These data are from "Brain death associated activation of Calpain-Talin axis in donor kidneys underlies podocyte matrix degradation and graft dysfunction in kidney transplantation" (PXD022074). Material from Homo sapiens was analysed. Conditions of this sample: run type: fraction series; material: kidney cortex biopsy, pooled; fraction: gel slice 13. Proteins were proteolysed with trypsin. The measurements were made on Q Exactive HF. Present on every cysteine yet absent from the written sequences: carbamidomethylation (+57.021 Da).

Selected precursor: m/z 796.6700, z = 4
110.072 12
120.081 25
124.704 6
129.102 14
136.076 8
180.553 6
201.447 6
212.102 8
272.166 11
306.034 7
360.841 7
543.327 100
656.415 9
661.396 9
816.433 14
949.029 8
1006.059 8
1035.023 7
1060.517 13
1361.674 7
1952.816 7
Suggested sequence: KLSLELGGKNPAIIFEDANLDECIPATVR (prob. 0.90)
Calculated mass: 3182.6645 Da | Matched intensity: 68% | Bond coverage: 7 of 28 | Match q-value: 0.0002 | Protein match: 2-aminomuconic semialdehyde dehydrogenase (ALDH8A1, Q9H2A2) | Residues: 249-277 | Measured neutral mass: 3182.651 Da
Peak annotations: immonium F (120.081), y5(2+) (272.166), y5 (543.327), y6 (656.415), b13(2+) (661.396), y7 (816.433), b18(2+) (949.029), b19(2+) (1006.059), y9 (1060.517)